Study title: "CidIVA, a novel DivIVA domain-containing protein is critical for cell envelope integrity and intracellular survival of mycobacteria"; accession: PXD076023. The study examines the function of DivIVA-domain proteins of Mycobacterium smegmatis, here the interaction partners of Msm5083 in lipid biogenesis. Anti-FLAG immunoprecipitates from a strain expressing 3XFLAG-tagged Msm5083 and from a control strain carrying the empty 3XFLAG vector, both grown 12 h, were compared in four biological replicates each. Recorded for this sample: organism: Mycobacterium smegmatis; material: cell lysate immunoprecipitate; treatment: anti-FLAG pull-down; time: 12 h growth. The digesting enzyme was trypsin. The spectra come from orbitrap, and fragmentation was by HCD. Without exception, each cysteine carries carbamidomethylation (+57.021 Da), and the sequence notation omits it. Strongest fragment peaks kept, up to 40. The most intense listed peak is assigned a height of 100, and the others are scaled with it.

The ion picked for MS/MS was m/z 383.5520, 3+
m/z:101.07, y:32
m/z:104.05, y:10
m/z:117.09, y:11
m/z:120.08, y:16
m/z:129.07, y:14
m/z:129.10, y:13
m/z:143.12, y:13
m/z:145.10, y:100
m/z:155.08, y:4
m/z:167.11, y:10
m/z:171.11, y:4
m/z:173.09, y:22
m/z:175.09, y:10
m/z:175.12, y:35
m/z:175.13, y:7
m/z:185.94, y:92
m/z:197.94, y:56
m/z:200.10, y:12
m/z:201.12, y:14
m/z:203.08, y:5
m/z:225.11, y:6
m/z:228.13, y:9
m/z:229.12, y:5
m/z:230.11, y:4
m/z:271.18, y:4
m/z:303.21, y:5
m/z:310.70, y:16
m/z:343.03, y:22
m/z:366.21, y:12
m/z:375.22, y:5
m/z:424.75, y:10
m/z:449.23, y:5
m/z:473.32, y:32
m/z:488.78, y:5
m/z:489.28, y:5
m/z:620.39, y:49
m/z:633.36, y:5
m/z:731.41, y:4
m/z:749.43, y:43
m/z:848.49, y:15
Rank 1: TAGAVEFGIKR, probability 99%
Formula: C51H85N15O15
Monoisotopic mass: 1147.6350 Da
Bonds covered: 8 of 10
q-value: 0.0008
Precursor neutral mass: 1147.634 Da
Order not shown by the fragments: T1-A2, G8-I9
Annotated peaks:
ion	m/z
internal AG-CO	101.07
Imm-F	120.08
internal AG	129.07
internal AV-CO	143.12
a2	145.10
b2-H2O	155.08
internal AV	171.11
b2	173.09
y1	175.12
internal AGA	200.10
internal VE-CO	201.12
internal GAV	228.13
internal VE	229.12
b3	230.11
y2	303.21
y5++	310.70
y6-H2O++	366.21
y6++	375.22
y7++	424.75
y4	473.32
y9++	488.78
y9++ isotope	489.28
y5	620.39
y6	749.43
y7	848.49